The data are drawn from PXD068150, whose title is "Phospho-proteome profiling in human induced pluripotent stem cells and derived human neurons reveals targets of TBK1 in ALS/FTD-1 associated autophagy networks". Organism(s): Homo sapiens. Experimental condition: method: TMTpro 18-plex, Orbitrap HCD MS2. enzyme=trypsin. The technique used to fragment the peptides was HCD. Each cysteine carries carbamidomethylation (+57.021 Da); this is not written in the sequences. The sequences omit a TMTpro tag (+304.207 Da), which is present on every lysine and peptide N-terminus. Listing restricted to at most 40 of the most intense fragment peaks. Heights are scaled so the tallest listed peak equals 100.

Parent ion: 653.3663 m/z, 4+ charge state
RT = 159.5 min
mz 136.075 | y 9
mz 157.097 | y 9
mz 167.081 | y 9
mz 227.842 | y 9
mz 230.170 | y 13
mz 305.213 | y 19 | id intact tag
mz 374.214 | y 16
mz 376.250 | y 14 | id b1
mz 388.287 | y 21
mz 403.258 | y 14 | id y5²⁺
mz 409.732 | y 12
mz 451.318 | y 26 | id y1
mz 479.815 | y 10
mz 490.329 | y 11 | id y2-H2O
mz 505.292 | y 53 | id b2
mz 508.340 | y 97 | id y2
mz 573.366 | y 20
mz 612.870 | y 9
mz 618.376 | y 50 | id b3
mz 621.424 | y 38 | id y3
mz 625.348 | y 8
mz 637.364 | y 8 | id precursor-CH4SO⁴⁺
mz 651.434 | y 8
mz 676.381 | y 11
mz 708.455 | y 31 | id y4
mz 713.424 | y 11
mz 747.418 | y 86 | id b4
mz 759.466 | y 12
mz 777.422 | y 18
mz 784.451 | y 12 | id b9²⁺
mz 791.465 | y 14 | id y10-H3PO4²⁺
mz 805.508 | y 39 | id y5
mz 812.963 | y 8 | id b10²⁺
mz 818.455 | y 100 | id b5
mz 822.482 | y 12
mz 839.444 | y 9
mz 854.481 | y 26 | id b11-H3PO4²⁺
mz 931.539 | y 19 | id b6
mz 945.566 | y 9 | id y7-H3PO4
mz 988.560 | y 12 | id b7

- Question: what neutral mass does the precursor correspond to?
  Neutral mass = 4 × (m/z − 1.00728) = 2609.436 Da.

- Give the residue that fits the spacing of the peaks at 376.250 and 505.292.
  Delta = 129.042; match: glutamate (E) (residue mass 129.043).

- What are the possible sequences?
  1. AELEALGM(ox)KGT(ph)PSLGK (99%)

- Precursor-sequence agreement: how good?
  The calculated value is m/z 653.3653, and the resulting error is +1.5 ppm.

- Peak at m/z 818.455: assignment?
  The ion observed at m/z 818.455 is b5. It represents the first 5 residues (AELEA), charge 1+.